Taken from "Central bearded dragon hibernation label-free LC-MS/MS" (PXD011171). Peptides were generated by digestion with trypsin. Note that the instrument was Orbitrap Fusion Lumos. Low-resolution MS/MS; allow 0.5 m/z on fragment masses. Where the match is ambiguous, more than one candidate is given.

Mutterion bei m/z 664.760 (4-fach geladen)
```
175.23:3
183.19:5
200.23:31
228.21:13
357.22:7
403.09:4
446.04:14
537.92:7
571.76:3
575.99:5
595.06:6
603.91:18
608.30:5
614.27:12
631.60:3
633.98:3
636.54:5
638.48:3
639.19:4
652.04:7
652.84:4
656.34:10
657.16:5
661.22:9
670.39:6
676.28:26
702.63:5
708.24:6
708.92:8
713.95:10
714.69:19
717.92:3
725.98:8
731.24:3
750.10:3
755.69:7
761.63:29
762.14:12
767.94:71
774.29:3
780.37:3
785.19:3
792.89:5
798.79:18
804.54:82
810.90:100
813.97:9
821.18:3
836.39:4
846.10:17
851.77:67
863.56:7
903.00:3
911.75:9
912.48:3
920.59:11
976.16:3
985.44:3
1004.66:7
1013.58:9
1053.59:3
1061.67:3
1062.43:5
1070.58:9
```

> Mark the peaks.
175.23 y1; 200.23 a2; 228.21 b2; 357.22 b3; 446.04 y6++; 603.91 b10++ or y9++; 614.27 b5-NH3 or y14+++; 661.22 y10++; 676.28 y16+++; 713.95 y17+++; 761.63 y5 or y18-H2O+++; 804.54 y19-H2O+++; 863.56 y13++; 911.75 y14-H2O++ or y14-NH3++; 920.59 y14++; 1013.58 y16++; 1070.58 y17++

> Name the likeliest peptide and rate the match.
NLEC[+57.0215]NGENDC[+57.0215]EDNSDERNC[+57.0215]RR
Estimated probability: 99%
Alternative assignments: nothing close

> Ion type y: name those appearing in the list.
y1, y6, y10, y13, y14, y16 and y17.

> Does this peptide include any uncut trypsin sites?
n = 2; after R17 and R20.

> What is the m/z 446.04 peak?
m/z 446.04 is identified as y6++, representing the last 6 residues (ERNCRR), charge 2+.